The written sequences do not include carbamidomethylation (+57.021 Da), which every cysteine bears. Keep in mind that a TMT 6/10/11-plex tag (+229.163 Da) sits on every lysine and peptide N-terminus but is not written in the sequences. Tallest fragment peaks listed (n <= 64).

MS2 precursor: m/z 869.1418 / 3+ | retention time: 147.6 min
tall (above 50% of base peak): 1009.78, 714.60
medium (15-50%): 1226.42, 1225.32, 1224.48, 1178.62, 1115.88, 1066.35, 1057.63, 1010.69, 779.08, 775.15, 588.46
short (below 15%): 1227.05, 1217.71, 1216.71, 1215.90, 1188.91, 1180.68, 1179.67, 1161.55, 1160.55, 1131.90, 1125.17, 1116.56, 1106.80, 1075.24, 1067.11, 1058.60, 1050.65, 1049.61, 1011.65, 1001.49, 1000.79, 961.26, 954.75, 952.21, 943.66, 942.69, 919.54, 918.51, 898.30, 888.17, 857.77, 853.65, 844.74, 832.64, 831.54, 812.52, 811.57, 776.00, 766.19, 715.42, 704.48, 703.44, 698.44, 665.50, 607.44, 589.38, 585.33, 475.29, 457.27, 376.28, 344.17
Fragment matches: b1 344.17, y1 376.28, b2 457.27, y2 475.29, b3 585.33, y3 588.46, y3 isotope 589.38, b8 2+ 607.44, b4 698.44, y4 703.44, y4 isotope 704.48, b10 2+ 714.60, y11 2+ 775.15, b11 2+ 779.08, b5 811.57, b5 isotope 812.52, y5 831.54, y12 2+ 832.64, b12 2+ 844.74, b13 2+ 888.17, y6 918.51, y6 isotope 919.54, b6 942.69, b6 isotope 943.66, b14 2+ 952.21, y14 2+ 954.75, b15 2+ 1009.78, y7 1049.61, y7 isotope 1050.65, b7 1057.63, b7 isotope 1058.60, b16 2+ or y16-H2O 2+ 1066.35, y16 2+ 1075.24, b17 2+ 1115.88, y17 2+ 1131.90, y8-H2O 1160.55, y8-H2O isotope 1161.55, y8 1178.62, y8 isotope 1179.67
ID: NLQLLMDRVDEMSQDIVK
Est. probability: 0.99
Formula: C106[13C]8H195N27[15N]2O35S2 | Explained intensity: 72% | Bonds covered: 16 of 17 | Protein match: Eukaryotic translation initiation factor 3 subunit H (EIF3H, O15372) | Residues: 242-259 | Measured neutral mass: 2604.404 Da | Order not shown by the fragments: V9-D10

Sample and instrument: Material from Homo sapiens was analysed. Recorded for this sample: fraction: 18. The proteins underwent trypsin digestion. Fragmentation was carried out by CID, with Orbitrap Fusion Lumos as the instrument. Fragment tolerance: 0.5 m/z.